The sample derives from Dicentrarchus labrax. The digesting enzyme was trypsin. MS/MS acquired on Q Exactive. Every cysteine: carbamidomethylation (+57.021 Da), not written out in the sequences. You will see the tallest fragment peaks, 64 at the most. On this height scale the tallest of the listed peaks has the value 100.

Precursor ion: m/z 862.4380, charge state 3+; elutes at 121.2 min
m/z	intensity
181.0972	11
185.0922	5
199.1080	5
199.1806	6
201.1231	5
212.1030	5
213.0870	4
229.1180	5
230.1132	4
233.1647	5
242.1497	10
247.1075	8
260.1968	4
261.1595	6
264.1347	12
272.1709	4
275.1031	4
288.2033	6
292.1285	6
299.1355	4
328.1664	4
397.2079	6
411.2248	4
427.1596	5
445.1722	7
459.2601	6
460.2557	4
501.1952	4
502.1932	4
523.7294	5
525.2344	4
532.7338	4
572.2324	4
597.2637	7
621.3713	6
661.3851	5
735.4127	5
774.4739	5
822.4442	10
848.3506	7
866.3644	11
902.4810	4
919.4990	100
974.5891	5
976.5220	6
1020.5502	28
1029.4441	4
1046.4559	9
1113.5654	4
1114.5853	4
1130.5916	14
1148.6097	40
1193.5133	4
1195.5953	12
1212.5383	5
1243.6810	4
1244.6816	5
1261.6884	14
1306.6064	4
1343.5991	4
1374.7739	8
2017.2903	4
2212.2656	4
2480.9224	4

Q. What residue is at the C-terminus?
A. Arginine, i.e. R.

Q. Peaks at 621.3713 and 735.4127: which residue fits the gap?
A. Peak-to-peak difference 114.0414; matches asparagine (N), residue mass 114.0429.

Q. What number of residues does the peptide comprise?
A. It contains 23 residues.

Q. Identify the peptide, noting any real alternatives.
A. QYSTGQSNPTFLIQTPSNSFVLR
Reliability: firm

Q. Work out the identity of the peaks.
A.
ion	m/z
internal PT-H2O	181.10
internal PS	185.09
internal PT	199.11
internal NP	212.10
internal QT	230.11
internal FL-CO	233.16
internal IQ	242.15
internal FL	261.16
a2	264.13
b2-NH3	275.10
y2	288.20
b2	292.13
internal SNP	299.14
internal PTFL	459.26
y8++	460.26
y5	621.37
y6	735.41
y7	822.44
b8-H2O	848.35
b8	866.36
y8-NH3	902.48
y8	919.50
y9	1020.55
b10-H2O	1046.46
y10-H2O	1130.59
y10	1148.61
b11-H2O	1193.51
y11-H2O	1243.68
y11-H2O iso1	1244.68
y11	1261.69
b12-H2O	1306.61
y12	1374.77